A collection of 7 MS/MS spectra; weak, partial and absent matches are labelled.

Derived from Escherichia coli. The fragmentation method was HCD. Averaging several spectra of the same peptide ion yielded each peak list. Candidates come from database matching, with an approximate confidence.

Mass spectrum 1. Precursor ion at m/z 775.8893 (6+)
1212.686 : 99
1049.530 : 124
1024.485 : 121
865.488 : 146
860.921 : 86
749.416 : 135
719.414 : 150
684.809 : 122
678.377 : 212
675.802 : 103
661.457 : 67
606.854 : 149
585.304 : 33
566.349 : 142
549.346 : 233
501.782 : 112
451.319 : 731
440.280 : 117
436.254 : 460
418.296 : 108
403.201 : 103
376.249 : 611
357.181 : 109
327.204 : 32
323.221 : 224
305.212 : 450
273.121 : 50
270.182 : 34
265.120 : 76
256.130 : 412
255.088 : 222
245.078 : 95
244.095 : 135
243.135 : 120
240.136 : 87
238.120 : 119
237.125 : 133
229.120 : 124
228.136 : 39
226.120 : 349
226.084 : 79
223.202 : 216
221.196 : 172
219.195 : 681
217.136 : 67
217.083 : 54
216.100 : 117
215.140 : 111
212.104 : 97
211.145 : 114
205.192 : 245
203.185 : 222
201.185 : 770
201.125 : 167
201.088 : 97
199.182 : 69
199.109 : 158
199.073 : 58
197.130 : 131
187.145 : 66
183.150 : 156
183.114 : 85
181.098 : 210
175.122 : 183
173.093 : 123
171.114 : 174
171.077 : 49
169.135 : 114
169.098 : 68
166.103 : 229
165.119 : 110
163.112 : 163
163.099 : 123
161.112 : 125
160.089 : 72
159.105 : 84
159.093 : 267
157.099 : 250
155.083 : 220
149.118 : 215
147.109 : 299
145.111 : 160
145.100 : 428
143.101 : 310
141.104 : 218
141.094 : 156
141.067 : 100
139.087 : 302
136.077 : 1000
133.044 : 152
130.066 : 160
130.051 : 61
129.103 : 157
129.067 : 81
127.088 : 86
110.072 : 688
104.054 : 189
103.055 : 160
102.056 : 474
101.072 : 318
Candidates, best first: {"(itraq8)-MIEAC(cam)DENTIGVVPTFGVTYTGNYEFPQPLHDALDK(itraq8)": "high"}
PTMs: an iTRAQ 8-plex tag on the N-terminus, carbamidomethylation on C5 and an iTRAQ 8-plex tag on K36; Chemical formula: C194[13C]14H317N49[15N]2O65S2; Bond coverage: 11 of 35
Peak labels: 101.072 is immonium Q; 102.056 is immonium E; 104.054 is immonium M; 110.072 is immonium H; 133.044 is immonium C(cam); 136.077 is immonium Y; 270.182 is int. IGV; 273.121 is int. TGN; 305.212 is intact tag; 403.201 is int. PTFG; 436.254 is b1; 451.319 is y1; 501.782 is y6++; 549.346 is b2; 566.349 is y2; 606.854 is y8++; 678.377 is b3; 719.414 is y10++; 749.416 is b4; 865.488 is y5; 1024.485 is b6; 1212.686 is y8

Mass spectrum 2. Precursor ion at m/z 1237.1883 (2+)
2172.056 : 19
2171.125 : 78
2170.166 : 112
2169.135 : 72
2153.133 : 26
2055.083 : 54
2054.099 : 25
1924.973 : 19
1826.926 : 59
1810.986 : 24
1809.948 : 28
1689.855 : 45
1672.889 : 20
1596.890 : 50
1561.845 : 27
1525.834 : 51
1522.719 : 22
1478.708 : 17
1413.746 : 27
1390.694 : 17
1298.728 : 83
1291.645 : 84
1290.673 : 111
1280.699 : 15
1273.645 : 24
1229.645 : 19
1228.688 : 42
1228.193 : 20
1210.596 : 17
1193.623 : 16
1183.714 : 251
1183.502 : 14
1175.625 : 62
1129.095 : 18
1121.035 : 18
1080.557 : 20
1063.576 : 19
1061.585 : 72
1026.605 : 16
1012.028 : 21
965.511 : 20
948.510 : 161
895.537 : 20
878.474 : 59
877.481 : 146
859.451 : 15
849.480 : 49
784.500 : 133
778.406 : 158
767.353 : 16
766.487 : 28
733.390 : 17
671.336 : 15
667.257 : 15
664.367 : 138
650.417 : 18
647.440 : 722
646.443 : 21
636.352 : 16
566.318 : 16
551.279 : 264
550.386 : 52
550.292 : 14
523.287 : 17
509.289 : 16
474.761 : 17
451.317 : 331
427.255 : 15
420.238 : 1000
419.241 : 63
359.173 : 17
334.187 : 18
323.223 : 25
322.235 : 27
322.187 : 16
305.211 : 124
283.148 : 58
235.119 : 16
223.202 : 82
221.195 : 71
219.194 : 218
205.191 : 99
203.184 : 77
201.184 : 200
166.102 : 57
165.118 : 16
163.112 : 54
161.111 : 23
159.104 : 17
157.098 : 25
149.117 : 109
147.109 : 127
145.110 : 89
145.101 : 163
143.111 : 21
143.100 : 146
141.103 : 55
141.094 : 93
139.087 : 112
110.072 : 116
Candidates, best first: {"(itraq8)-N(deam)MINVALNN(deam)GTLQHPVK(itraq8)": "very high"}
PTMs: an iTRAQ 8-plex tag on the N-terminus, deamidation on N1, deamidation on N9 and an iTRAQ 8-plex tag on K17; Chemical formula: C94[13C]14H181N29[15N]2O32S; Bond coverage: 14 of 16
Peak labels: 110.072 is immonium H; 235.119 is int. HP; 305.211 is intact tag; 334.187 is int. HPV; 359.173 is int. MIN; 420.238 is b1; 451.317 is y1; 523.287 is a2; 550.386 is y2; 551.279 is b2; 636.352 is a3; 647.440 is y3; 664.367 is b3; 766.487 is y4-H2O; 778.406 is b4; 784.500 is y4; 849.480 is a5; 859.451 is b5-H2O; 877.481 is b5; 878.474 is b5 13C; 895.537 is y5-NH3; 948.510 is b6; 1012.028 is b16++; 1061.585 is b7; 1175.625 is b8; 1183.714 is y8; 1228.193 is parent-H2O++; 1228.688 is parent-NH3++; 1273.645 is b9-NH3; 1280.699 is y9-H2O; 1290.673 is b9; 1298.728 is y9; 1525.834 is y11; 1561.845 is b12; 1596.890 is y12; 1672.889 is b13-NH3; 1689.855 is b13; 1826.926 is b14; 2054.099 is y16; 2055.083 is y16 13C

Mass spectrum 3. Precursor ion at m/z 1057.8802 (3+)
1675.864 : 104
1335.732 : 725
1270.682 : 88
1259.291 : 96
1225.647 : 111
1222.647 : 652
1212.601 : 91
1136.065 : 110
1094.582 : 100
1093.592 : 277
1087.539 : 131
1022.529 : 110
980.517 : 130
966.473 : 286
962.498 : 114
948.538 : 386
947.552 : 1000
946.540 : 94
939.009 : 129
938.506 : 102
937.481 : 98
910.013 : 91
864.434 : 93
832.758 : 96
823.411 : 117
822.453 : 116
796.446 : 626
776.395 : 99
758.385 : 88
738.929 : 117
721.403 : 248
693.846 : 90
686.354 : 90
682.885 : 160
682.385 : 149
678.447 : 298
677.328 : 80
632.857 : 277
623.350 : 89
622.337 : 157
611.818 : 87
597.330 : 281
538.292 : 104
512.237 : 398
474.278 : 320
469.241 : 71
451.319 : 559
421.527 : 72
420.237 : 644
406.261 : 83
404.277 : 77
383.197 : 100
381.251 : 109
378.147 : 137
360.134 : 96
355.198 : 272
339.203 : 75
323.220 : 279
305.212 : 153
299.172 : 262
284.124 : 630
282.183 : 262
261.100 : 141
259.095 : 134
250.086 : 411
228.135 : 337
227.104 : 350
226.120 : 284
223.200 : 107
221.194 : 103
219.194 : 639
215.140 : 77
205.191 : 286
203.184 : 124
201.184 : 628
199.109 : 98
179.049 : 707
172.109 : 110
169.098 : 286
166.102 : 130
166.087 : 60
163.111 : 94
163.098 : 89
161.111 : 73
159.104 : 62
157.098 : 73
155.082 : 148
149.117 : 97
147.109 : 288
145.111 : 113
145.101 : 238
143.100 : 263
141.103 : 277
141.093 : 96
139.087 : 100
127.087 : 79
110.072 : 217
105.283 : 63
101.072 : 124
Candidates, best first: {"(itraq8)-TTDVTGTIELPEGVEMVM(ox)PGDN(deam)IK(itraq8)": "low", "(itraq8)-TTDVTGTIELPEGVEM(ox)VMPGDN(deam)IK(itraq8)": "very low"}
Localization is not certain.
Peak labels for the leading candidate: 305.212 is intact tag; 406.261 is b1; 451.319 is y1; 622.337 is b3; 623.350 is b3 13C; 721.403 is b4; 822.453 is b5; 948.538 is y6; 980.517 is b7; 1222.647 is b9; 1335.732 is b10; 1675.864 is y13-CH4SO

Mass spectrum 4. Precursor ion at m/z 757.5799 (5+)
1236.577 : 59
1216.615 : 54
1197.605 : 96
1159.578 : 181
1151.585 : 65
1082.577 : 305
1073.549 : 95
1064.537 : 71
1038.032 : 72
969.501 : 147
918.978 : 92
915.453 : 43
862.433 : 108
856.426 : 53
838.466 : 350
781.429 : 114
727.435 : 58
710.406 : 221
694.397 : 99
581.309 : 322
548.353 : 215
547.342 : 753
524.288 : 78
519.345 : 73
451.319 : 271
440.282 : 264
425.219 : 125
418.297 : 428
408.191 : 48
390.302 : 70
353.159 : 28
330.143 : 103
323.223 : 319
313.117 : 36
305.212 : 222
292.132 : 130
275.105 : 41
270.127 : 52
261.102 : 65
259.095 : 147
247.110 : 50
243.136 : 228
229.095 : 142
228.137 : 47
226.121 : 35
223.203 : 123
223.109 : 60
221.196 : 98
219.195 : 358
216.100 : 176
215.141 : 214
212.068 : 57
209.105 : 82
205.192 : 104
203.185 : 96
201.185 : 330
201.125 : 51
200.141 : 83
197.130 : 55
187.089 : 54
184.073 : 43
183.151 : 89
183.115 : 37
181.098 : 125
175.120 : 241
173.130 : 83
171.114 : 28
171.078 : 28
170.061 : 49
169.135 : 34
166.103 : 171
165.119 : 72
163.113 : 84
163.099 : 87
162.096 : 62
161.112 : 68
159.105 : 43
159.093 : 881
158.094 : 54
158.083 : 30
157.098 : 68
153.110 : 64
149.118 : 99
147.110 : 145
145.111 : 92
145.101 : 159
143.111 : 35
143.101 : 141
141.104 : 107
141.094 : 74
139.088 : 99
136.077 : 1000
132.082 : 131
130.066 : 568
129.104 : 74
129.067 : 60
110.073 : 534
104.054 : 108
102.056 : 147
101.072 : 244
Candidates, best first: {"(itraq8)-LEYQWTNNIGDAHTIGTRPDN(deam)GMLSLGVSYR": "very high"}
PTMs: an iTRAQ 8-plex tag on the N-terminus and deamidation on N21; Chemical formula: C158[13C]7H255N46[15N]O53S; Bond coverage: 18 of 30
Peak labels: 101.072 is immonium Q; 102.056 is immonium E; 104.054 is immonium M; 110.073 is immonium H; 129.104 is int. GV-CO; 136.077 is immonium Y; 157.098 is int. GV; 158.094 is y1-NH3; 159.093 is immonium W; 171.114 is int. IG; 173.130 is int. LS-CO; 175.120 is y1; 183.115 is int. LS-H2O; 197.130 is int. TI-H2O; 200.141 is int. NI-CO; 201.125 is int. LS; 209.105 is int. AH; 215.141 is int. TI; 216.100 is int. TN; 228.137 is int. NI; 229.095 is int. NN; 292.132 is int. YQ; 305.212 is intact tag; 330.143 is int. TNN; 390.302 is a1; 408.191 is y3-NH3; 418.297 is b1; 425.219 is y3; 519.345 is a2; 524.288 is y4; 547.342 is b2; 548.353 is b2 13C; 581.309 is y5; 694.397 is y6; 710.406 is b3; 781.429 is y7; 838.466 is b4; 862.433 is y16++; 915.453 is b13-NH3++; 918.978 is y17++; 969.501 is y18++; 1038.032 is y19++; 1073.549 is y20++; 1082.577 is y10; 1159.578 is y22++; 1197.605 is y11

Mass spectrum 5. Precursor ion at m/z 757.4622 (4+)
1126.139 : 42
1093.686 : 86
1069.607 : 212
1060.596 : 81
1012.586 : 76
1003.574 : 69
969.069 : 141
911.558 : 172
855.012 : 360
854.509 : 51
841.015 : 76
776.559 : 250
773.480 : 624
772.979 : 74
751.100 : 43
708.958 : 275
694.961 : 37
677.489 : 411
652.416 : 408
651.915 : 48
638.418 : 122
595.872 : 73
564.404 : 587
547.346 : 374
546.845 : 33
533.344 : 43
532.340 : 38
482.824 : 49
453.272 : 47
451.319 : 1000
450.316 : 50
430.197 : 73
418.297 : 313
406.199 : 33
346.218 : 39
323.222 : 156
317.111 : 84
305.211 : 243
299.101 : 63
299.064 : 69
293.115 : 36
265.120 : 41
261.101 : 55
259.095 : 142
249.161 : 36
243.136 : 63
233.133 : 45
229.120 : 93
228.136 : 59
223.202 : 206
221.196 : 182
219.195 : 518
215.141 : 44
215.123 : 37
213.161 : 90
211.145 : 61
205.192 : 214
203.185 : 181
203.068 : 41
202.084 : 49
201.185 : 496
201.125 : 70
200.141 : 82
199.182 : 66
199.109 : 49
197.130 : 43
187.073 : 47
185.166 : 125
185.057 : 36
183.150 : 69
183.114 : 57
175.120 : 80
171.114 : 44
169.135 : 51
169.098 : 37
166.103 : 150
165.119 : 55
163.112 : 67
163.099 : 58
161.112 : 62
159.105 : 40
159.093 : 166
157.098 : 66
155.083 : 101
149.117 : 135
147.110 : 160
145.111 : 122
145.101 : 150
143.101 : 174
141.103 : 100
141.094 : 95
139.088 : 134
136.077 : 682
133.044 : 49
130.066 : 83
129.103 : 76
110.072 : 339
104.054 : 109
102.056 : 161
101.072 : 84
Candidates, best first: {"(itraq8)-LNK(itraq8)EPIIEYLN(deam)SNIVLLK(itraq8)": "high", "(itraq8)-LNK(itraq8)EPIIEYLNSN(deam)IVLLK(itraq8)": "very low"}
Localization is not certain.
PTMs: an iTRAQ 8-plex tag on the N-terminus, an iTRAQ 8-plex tag on K3, deamidation on N11 and an iTRAQ 8-plex tag on K18; Chemical formula: C119[13C]21H236N31[15N]3O38; Bond coverage: 17 of 17
Peak labels for the leading candidate: 102.056 is immonium E; 136.077 is immonium Y; 183.150 is int. PI-CO; 185.057 is int. N(deam)S-H2O; 185.166 is int. IV-CO; 200.141 is int. NI-CO; 201.125 is int. LN(deam)-CO; 202.084 is int. SN; 203.068 is int. N(deam)S; 211.145 is int. PI; 213.161 is int. IV; 215.141 is int. IE-CO; 228.136 is int. NI; 229.120 is int. LN(deam); 243.136 is int. IE; 265.120 is int. EY-CO; 293.115 is int. EY; 299.101 is int. N(deam)SN-H2O; 305.211 is intact tag; 317.111 is int. N(deam)SN; 406.199 is int. IEY; 418.297 is b1; 430.197 is int. LN(deam)SN; 451.319 is y1; 453.272 is int. EPII; 482.824 is b3++; 532.340 is b2; 547.346 is b4++; 564.404 is y2; 595.872 is b5++; 652.416 is b6++; 677.489 is y3; 708.958 is b7++; 773.480 is b8++; 776.559 is y4; 855.012 is b9++; 911.558 is b10++; 969.069 is b11++; 1003.574 is b12-H2O++; 1012.586 is b12++; 1060.596 is b13-H2O++; 1069.607 is b13++; 1093.686 is b4; 1126.139 is b14++

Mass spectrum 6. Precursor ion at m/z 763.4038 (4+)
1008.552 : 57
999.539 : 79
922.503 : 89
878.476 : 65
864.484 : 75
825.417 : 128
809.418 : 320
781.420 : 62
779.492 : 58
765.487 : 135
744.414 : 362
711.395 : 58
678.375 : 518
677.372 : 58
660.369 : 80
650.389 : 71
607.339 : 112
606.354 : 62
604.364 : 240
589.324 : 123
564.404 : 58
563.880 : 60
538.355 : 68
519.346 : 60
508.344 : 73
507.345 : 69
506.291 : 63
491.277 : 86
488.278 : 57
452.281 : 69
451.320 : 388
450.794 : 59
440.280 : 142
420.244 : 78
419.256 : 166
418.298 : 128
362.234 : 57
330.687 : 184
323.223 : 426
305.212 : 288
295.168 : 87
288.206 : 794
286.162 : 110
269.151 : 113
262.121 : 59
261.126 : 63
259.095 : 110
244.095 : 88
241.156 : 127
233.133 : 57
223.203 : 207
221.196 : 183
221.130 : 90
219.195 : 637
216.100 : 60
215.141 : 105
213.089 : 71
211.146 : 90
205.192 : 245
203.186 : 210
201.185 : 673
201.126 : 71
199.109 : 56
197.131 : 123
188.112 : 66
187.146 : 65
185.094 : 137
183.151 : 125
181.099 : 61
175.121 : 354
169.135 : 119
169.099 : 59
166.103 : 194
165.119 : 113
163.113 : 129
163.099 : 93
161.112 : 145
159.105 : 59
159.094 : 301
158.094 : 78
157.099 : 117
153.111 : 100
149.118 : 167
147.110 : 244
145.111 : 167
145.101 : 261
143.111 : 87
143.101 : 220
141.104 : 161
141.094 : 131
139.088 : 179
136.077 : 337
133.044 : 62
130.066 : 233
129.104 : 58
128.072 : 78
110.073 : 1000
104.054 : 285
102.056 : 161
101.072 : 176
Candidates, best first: {"(itraq8)-NSTAMLTTFNEVNM(ox)K(itraq8)PIMDLR": "moderate", "(itraq8)-NSTAM(ox)LTTFNEVNMK(itraq8)PIMDLR": "very low"}
Localization is not certain.
Peak labels for the leading candidate: 102.056 is immonium E; 104.054 is immonium M; 158.094 is y1-NH3; 175.121 is y1; 288.206 is y2; 305.212 is intact tag; 419.256 is b1; 488.278 is b2-H2O; 506.291 is b2; 589.324 is b3-H2O; 607.339 is b3; 650.389 is a4; 660.369 is b4-H2O; 678.375 is b4; 744.414 is y6; 781.420 is a5; 809.418 is b5; 922.503 is b6

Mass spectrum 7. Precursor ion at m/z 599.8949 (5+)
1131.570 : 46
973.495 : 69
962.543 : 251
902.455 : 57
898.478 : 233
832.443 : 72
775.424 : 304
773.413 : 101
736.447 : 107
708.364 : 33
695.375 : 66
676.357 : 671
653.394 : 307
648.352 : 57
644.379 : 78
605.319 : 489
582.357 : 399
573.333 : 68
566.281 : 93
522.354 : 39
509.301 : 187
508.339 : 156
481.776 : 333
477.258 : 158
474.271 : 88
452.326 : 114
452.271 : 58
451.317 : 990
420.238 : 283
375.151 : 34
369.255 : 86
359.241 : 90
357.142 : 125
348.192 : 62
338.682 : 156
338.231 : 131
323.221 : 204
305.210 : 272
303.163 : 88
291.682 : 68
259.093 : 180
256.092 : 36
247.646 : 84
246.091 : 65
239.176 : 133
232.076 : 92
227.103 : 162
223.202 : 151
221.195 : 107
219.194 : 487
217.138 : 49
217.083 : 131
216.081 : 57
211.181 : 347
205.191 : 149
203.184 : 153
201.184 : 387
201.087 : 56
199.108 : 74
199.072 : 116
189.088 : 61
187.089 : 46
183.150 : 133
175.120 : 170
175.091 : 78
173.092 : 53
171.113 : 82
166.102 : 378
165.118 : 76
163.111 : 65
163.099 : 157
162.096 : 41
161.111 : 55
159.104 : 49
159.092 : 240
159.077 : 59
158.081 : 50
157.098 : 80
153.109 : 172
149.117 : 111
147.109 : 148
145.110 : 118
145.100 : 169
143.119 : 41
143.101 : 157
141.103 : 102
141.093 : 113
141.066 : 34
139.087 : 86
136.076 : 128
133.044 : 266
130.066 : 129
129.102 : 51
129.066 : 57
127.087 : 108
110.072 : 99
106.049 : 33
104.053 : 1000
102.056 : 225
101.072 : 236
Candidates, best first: {"(itraq8)-N(deam)GQAVGTN(deam)TIGSSEAC(cam)MLGGMAMK(itraq8)": "high"}
PTMs: an iTRAQ 8-plex tag on the N-terminus, deamidation on N1, deamidation on N8, carbamidomethylation on C16 and an iTRAQ 8-plex tag on K24; Chemical formula: C108[13C]14H207N33[15N]2O43S4; Bond coverage: 10 of 23
Peak labels: 101.072 is immonium Q; 102.056 is immonium E; 104.053 is immonium M; 133.044 is immonium C(cam); 246.091 is int. GGM; 291.682 is y2++; 305.210 is intact tag; 375.151 is int. GTN(deam)T; 420.238 is b1; 451.317 is y1; 452.326 is y1 13C; 477.258 is b2; 582.357 is y2; 605.319 is b3; 648.352 is a4; 653.394 is y3; 676.357 is b4; 775.424 is b5; 832.443 is b6; 898.478 is y6